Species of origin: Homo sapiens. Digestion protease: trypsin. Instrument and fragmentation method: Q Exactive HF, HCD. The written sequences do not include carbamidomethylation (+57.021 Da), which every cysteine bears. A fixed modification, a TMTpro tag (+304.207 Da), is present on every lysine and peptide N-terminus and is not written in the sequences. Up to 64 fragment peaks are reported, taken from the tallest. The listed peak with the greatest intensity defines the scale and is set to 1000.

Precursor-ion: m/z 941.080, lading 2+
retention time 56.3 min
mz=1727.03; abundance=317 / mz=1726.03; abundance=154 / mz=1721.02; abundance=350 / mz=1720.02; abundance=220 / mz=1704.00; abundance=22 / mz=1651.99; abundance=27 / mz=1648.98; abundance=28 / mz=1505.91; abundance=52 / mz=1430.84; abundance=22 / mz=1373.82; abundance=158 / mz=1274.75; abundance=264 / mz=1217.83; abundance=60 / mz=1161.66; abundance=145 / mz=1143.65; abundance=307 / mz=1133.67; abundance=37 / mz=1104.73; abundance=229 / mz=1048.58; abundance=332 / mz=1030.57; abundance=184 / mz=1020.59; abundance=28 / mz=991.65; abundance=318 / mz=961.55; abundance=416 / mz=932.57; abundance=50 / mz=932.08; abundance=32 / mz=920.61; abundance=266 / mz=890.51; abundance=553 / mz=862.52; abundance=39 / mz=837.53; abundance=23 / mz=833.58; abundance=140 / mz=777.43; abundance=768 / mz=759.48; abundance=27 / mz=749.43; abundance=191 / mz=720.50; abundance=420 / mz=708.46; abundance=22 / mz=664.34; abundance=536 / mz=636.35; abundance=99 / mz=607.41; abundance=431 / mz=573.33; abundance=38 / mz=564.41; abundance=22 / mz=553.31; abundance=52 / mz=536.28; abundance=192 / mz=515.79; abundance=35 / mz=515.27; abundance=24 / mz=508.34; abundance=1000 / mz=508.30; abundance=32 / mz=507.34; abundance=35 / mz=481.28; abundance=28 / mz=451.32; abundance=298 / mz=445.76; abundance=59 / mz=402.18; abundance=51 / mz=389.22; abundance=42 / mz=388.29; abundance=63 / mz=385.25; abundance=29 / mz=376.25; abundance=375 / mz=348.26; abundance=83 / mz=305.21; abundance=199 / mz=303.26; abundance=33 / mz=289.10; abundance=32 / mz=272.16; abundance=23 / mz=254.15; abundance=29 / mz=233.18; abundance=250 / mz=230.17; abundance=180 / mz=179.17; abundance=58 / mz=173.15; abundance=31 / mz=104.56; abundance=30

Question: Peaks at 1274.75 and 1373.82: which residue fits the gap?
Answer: Between the peaks lies a gap of 99.07, matching valine (V), for which the residue mass is 99.07.

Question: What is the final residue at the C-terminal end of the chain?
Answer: K = lysine.

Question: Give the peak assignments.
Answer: 451.32 y1+, 508.34 y2+, 607.41 y3+, 720.50 y4+, 833.58 y5+, 920.61 y6+, 991.65 y7+, 1104.73 y8+, 1217.83 y9+, 1505.91 y11+, 376.25 b1+, 536.28 b2+, 664.34 b3+, 777.43 b4+, 890.51 b5+, 961.55 b6+, 1048.58 b7+, 1161.66 b8+, 1274.75 b9+, 1373.82 b10+, 1430.84 b11+, 1030.57 b7-H2O+, 1143.65 b8-H2O+, 348.26 a1+, 636.35 a3+, 749.43 a4+, 862.52 a5+, 1020.59 a7+, 1133.67 a8+, 932.08 parent-H2O++, 932.57 parent-NH3++, 254.15 int IAS-H2O, 272.16 int IAS, 289.10 int CQ, 385.25 int IIAS, 402.18 int CQI, 515.27 int CQII, 305.21 tag ion

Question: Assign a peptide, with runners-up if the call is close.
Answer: ACQIIASILVGK [99%]

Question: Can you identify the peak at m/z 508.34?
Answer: At m/z 508.34: y2+, corresponding to the last 2 residues (GK), charge 1+.

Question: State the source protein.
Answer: DNA-directed RNA polymerase III subunit RPC1 (POLR3A, O14802), residues 564 to 575.